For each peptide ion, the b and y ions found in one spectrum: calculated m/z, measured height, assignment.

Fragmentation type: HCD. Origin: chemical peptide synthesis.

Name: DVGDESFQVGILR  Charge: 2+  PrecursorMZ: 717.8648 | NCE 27
175.1190[1300] (y1)
215.1026[4799] (b2)
272.1241[1300] (b3)
288.2030[3100] (y2)
387.1510[1899] (b4)
401.2871[900] (y3)
416.7556[100] (y7 2+)
458.3085[8300] (y4)
516.1936[1400] (b5)
524.7929[200] (y9 2+)
557.3770[4799] (y5)
603.2256[1000] (b6)
610.8171[600] (y11 2+)
660.3513[300] (y12 2+)
685.4355[5898] (y6)
750.2941[600] (b7)
832.5040[5698] (y7)
878.3527[700] (b8)
919.5359[8598] (y8)
977.4211[700] (b9)
1034.4425[200] (b10)
1048.5786[4099] (y9)
1147.5266[200] (b11)
1163.6055[1899] (y10)
1220.6270[9999] (y11)

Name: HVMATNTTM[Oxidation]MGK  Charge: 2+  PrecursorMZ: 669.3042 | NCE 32
147.1128[1573] (y1)
204.1343[1349] (y2)
237.1346[9999] (b2)
335.1747[1236] (y3)
368.1751[899] (b3)
378.1789[112] (b7 2+)
439.2122[674] (b4)
482.2101[899] (y4)
540.2599[337] (b5)
583.2578[899] (y5)
600.7747[562] (y11 2+)
654.3028[337] (b6)
684.3055[449] (y6)
755.3505[225] (b7)
798.3484[674] (y7)
856.3982[337] (b8)
899.3961[1124] (y8)
970.4332[1686] (y9)
1003.4336[449] (b9)
1101.4738[6406] (y10)
1134.4740[225] (b10)
1200.5421[1686] (y11)

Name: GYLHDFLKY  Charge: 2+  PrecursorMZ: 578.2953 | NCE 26
182.0812[2199] (y1)
221.0921[1899] (b2)
310.1761[3601] (y2)
334.1761[400] (b3)
411.7109[2600] (y6 2+)
423.2602[300] (y3)
468.2529[3300] (y7 2+)
471.2350[1200] (b4)
487.7584[1400] (b8 2+)
549.7845[500] (y8 2+)
570.3286[700] (y4)
586.2620[2099] (b5)
685.3555[1500] (y5)
733.3304[4699] (b6)
822.4145[3200] (y6)
846.4145[9999] (b7)
935.4985[1200] (y7)
974.5094[700] (b8)

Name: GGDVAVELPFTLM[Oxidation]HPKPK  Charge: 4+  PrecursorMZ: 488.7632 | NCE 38
115.0502[1000] (b2)
147.1128[2099] (y1)
230.0771[3200] (b3)
244.1656[9999] (y2)
303.6897[100] (y5 2+)
329.1456[1000] (b4)
372.2605[700] (y3)
400.1827[2300] (b5)
404.5583[500] (y10 3+)
433.7495[300] (y7 2+)
469.3133[4099] (y4)
484.2733[900] (y8 2+)
485.2672[400] (y12 3+)
499.2511[1200] (b6)
557.8075[1000] (y9 2+)
628.2937[800] (b7)
753.4076[900] (y6)
866.4917[800] (y7)
967.5394[1300] (y8)
1114.6078[500] (y9)
1211.6605[300] (y10)

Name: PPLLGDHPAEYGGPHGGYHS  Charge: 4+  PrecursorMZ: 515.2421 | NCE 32
106.0499[400] (y1)
195.1128[300] (b2)
243.1088[1899] (y2)
308.1969[500] (b3)
329.1406[400] (y6 2+)
365.6978[1600] (b7 2+)
377.6670[800] (y7 2+)
406.1721[800] (y3)
421.2809[600] (b4)
434.6884[1000] (y9 2+)
443.5267[9999] (y13 3+)
449.7427[700] (b9 2+)
463.1936[600] (y4)
478.3024[400] (b5)
489.2130[1100] (y14 3+)
513.5844[400] (b15 3+)
514.2640[1400] (b10 2+)
520.2150[2900] (y5)
532.5916[300] (b16 3+)
546.5624[800] (y16 3+)
551.5987[1500] (b17 3+)
580.7414[2300] (y11 2+)
584.2571[5000] (y17 3+)
593.3293[4899] (b6)
595.7957[500] (b11 2+)
605.9531[1700] (b18 3+)
616.2599[3401] (y12 2+)
621.9518[2900] (y18 3+)
624.3064[400] (b12 2+)
652.8171[1800] (b13 2+)
654.3027[5400] (y19 3+)
657.2739[1000] (y6)
664.7864[5898] (y13 2+)
730.3882[4199] (b7)
733.3158[600] (y14 2+)
754.3267[600] (y7)
811.3482[1300] (y8)
819.3400[1000] (y16 2+)
868.3696[1400] (y9)
875.8820[1500] (y17 2+)
932.4241[500] (y18 2+)
1031.4330[700] (y10)
1160.4756[400] (y11)
1231.5127[300] (y12)
1328.5654[600] (y13)

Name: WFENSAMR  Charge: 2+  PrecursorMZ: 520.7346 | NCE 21
175.1190[500] (y1)
306.1594[5200] (y2)
334.1550[3300] (b2)
377.1966[600] (y3)
427.6949[200] (y7 2+)
463.1976[800] (b3)
464.2286[800] (y4)
577.2405[200] (b4)
578.2715[2400] (y5)
707.3141[9999] (y6)
854.3825[3501] (y7)

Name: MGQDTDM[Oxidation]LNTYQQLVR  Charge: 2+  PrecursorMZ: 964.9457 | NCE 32
175.1190[2900] (y1)
189.0692[500] (b2)
274.1874[2099] (y2)
317.1278[1400] (b3)
387.2714[1800] (y3)
432.1548[1200] (b4)
515.3300[2400] (y4)
533.2025[300] (b5)
643.3886[3100] (y5)
648.2294[500] (b6)
806.4519[3798] (y6)
907.4996[5000] (y7)
1021.5425[9999] (y8)
1134.6266[5800] (y9)
1281.6620[1400] (y10)
1396.6890[1400] (y11)
1497.7366[1100] (y12)
1612.7635[1100] (y13)

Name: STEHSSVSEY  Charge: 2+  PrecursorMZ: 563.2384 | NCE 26
182.0812[9999] (y1)
189.0870[700] (b2)
311.1237[1000] (y2)
398.1558[1300] (y3)
408.1801[300] (b8 2+)
455.1885[800] (b4)
472.7014[1200] (b9 2+)
542.2205[700] (b5)
629.2526[1000] (b6)
728.3210[3899] (b7)
815.3530[3899] (b8)
944.3956[7997] (b9)

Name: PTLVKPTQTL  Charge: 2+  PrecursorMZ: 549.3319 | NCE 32
132.1019[1999] (y1)
199.1077[9999] (b2)
233.1496[5898] (y2)
312.1918[5000] (b3)
361.2082[600] (y3)
369.2314[200] (b7 2+)
411.2602[3899] (b4)
433.2607[800] (b8 2+)
462.2558[300] (y4)
483.7846[1899] (b9 2+)
539.3552[1200] (b5)
559.3086[9501] (y5)
636.4079[200] (b6)
687.4036[5497] (y6)
737.4556[700] (b7)
786.4720[4699] (y7)
865.5142[2500] (b8)
899.5560[6699] (y8)
966.5618[900] (b9)
1000.6037[6401] (y9)